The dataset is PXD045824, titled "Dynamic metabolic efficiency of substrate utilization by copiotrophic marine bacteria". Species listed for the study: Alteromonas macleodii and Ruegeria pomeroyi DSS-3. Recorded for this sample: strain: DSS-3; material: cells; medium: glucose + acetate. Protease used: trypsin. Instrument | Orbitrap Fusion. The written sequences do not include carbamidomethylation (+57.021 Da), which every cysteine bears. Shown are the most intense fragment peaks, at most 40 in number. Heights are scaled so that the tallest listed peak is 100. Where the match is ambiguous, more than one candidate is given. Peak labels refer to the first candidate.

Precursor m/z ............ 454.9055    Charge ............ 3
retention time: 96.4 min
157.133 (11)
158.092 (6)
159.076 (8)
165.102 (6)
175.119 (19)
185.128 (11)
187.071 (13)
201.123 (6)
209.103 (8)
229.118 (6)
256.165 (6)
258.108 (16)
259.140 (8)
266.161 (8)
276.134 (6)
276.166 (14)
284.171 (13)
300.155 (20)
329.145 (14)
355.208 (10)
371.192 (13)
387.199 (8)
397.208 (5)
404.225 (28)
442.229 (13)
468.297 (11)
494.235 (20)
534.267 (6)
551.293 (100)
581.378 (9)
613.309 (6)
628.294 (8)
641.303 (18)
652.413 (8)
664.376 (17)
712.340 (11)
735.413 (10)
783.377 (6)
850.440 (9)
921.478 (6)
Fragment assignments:
175.119	y1 +R
276.166	y2 +T
404.225	y3 +Q
551.293	y4 +F
664.376	y5 +I
735.413	y6 +A
850.440	y7 +D
921.478	y8 +A
187.071	b2 +AD
300.155	b3 +L
371.192	b4 +A
442.229	b5 +A
628.294	b7 +AD
158.092	y1-NH3
259.140	y2-NH3
387.199	y3-NH3
534.267	y4-NH3
159.076	a2
157.133	internal LA-CO
185.128	internal LA
201.123	internal DL-CO
229.118	internal DL
256.165	internal LAA
258.108	internal AAD
276.134	internal FQ
329.145	internal AAAD
Top hit: ADLAAADAIFQTR (confident)
Formula: C59H95N17O20; Precursor error: +0.5 ppm; Bond coverage: 11 of 12
Probably mixed in: HGLEGFAALLAHK, 3+, precursor 455.25. Ions: y2 284.171, y3 355.208, b5 494.235, y5 581.378, b6 641.303, y6 652.413, b7 712.340, b8 783.377